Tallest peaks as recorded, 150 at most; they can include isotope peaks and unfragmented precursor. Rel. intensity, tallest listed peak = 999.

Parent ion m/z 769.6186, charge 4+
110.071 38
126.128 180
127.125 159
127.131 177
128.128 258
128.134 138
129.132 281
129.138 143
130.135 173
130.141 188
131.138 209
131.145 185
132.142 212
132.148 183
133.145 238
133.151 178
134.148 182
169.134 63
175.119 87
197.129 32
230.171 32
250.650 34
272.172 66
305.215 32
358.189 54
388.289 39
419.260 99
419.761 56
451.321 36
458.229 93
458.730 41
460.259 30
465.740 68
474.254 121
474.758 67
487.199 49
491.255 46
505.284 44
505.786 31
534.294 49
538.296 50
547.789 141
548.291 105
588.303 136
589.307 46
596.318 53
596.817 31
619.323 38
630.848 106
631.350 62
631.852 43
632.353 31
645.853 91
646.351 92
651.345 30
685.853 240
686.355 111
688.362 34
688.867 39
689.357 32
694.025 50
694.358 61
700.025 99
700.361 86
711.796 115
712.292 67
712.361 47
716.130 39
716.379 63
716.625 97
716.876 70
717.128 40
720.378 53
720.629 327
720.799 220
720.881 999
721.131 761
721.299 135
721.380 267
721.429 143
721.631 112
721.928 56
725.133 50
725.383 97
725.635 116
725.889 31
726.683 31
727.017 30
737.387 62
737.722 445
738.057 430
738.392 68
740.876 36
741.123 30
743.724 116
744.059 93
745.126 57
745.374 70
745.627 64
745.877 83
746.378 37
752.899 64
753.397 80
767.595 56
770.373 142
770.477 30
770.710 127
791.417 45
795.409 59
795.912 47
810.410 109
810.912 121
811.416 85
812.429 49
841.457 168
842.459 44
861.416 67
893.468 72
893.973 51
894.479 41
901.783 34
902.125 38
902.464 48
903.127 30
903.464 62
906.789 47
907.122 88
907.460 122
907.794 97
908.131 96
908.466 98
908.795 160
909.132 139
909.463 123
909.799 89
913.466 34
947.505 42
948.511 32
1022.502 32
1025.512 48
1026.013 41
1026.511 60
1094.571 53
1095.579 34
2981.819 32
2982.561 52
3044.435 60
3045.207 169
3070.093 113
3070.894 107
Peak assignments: 175.119 (y1); 419.260 (y4^2); 505.284 (y6^2); 947.505 (b5); 474.254 (b5^2); 1094.571 (b6); 547.789 (b6^2); 596.318 (b7^2); 645.853 (b8^2); 752.899 (b10^2); 810.410 (b11^2); 465.740 (b5-17^2); 745.126 (precursor-98^4); 110.071 (imm H); 305.215 (cleaved tag); 126.128 (reporter ion); 127.125 (reporter ion); 127.131 (reporter ion); 128.128 (reporter ion); 128.134 (reporter ion); 129.132 (reporter ion); 129.138 (reporter ion); 130.135 (reporter ion); 130.141 (reporter ion); 131.138 (reporter ion); 131.145 (reporter ion); 132.142 (reporter ion); 132.148 (reporter ion); 133.145 (reporter ion); 133.151 (reporter ion); 134.148 (reporter ion); 419.761 (y4^2 iso1); 474.758 (b5^2 iso1); 505.786 (y6^2 iso1); 548.291 (b6^2 iso1); 596.817 (b7^2 iso1); 646.351 (b8^2 iso1); 745.374 (precursor-98^4 iso1); 745.627 (precursor-98^4 iso2); 745.877 (precursor-98^4 iso3); 753.397 (b10^2 iso1); 810.912 (b11^2 iso1); 811.416 (b11^2 iso2); 948.511 (b5 iso1); 1095.579 (b6 iso1)
Rank 1: (tmtpro)-RGHYEFPVVDDLS(ph)S(ph)GDTK(tmtpro)ER
Assignment confidence: 0.90
Modified residues: a TMTpro tag on the N-terminus, phosphorylation on S13, phosphorylation on S14 and a TMTpro tag on K18 | Calculated mass: 3074.4397 Da | Precursor mass error: +1.8 ppm | Share of listed intensity explained: 33% | Backbone bonds with an ion: 9 of 19 | Order taken from the database: R1-E5, V9-D10, L12-S14, G15-D16, T17-E19

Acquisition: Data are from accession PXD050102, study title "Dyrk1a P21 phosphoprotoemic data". Sample from Mus musculus. Experimental condition: material: whole brain; time: postnatal day 21; extract: phosphopeptide immunoaffinity enrichment. The enzyme used for digestion was trypsin. Spectra were acquired by HCD fragmentation; the instrument was Orbitrap Fusion.